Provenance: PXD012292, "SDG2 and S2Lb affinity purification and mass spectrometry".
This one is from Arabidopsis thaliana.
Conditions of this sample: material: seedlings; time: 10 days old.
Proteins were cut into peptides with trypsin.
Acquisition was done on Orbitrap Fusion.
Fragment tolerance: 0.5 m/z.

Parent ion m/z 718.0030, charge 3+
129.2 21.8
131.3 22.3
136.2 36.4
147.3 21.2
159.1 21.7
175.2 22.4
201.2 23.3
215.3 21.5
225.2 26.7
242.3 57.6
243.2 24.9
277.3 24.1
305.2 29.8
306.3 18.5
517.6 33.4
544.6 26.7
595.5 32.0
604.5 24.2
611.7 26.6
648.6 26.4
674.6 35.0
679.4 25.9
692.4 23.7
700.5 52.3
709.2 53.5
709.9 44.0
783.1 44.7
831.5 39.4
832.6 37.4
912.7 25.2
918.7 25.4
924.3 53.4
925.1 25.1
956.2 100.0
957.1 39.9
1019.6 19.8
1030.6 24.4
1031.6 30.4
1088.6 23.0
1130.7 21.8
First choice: LQSC[+57.0215]VFLDTPGHEAFGAM[+15.9949]R - 80%; LQSC[+57.0215]VFLDTP[+15.9949]GHEAFGAMR - 15%
Annotated peaks, taking the likeliest candidate: y1 (175.2) | b2-NH3 (225.2) | b2 (242.3) | y2-NH3 (305.2) | y10²⁺ (544.6) | y11²⁺ (595.5) | y13²⁺ (709.2) | y14²⁺ (783.1) | y16²⁺ (912.7) | y17²⁺ (956.2) | y10 (1088.6)